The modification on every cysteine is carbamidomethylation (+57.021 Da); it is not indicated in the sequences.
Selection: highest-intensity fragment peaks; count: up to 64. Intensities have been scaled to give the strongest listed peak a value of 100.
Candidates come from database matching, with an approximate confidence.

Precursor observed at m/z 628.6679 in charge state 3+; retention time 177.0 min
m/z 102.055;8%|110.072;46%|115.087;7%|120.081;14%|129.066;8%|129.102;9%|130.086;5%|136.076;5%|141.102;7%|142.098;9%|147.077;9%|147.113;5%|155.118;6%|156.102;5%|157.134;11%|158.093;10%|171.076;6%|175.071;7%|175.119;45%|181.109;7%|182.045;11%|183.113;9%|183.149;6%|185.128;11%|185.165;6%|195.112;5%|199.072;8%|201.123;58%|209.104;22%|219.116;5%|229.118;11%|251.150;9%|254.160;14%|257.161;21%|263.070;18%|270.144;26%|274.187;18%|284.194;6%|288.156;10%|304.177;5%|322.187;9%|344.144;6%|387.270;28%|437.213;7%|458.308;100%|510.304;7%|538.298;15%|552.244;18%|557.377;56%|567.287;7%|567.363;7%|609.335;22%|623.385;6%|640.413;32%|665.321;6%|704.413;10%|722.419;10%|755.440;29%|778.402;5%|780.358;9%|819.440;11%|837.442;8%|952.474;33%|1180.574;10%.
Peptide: SSLIHALDDLDM(ox)VAIVR - very high, 99%
Formula: C81H138N22O27S | From protein: X-ray repair cross-complementing protein 5 (XRCC5, P13010) | Organism: Homo sapiens | Neutral mass: 1882.982 Da
Interpreted peaks: 458.31 -> y4, 201.12 -> internal SL, 557.38 -> y5, 110.07 -> imm(H), 175.12 -> y1, 952.47 -> b9, 640.41 -> y6-CH4SO, 755.44 -> y7-CH4SO, 387.27 -> y3, 270.14 -> b3-H2O, 609.34 -> b6, 209.10 -> internal HA, 257.16 -> y2-NH3, 263.07 -> internal DM(ox), 274.19 -> y2, 538.30 -> b5, 185.13 -> internal AL, 229.12 -> internal LD, 157.13 -> internal AL-CO, 819.44 -> y7, 722.42 -> b7, 704.41 -> y6, 288.16 -> b3, 1180.57 -> b11, 158.09 -> y1-NH3, 147.08 -> a2, 322.19 -> internal IHA, 251.15 -> internal IH, 183.11 -> internal SL-H2O, 837.44 -> b8, 437.21 -> internal HALD, 510.30 -> a5, 175.07 -> b2, 181.11 -> internal HA-CO, 344.14 -> internal LDD

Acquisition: The material is from Homo sapiens. Systematic proteome study of primary human endothelial cells and fibroblasts activated with interleukin 1-beta, fractionated into secreted, cytoplasmic and nuclear proteins to define cell type-specific inflammatory signatures. This dataset holds the nuclear protein fraction of stimulated endothelial cells (HUVEC). Conditions of this sample: strain: HUVEC (primary human umbilical vein endothelial cells); material: endothelial cells; treatment: interleukin 1-beta; extract: nuclear protein fraction; method: label-free DDA, Q Exactive. Peptide fragmentation: HCD.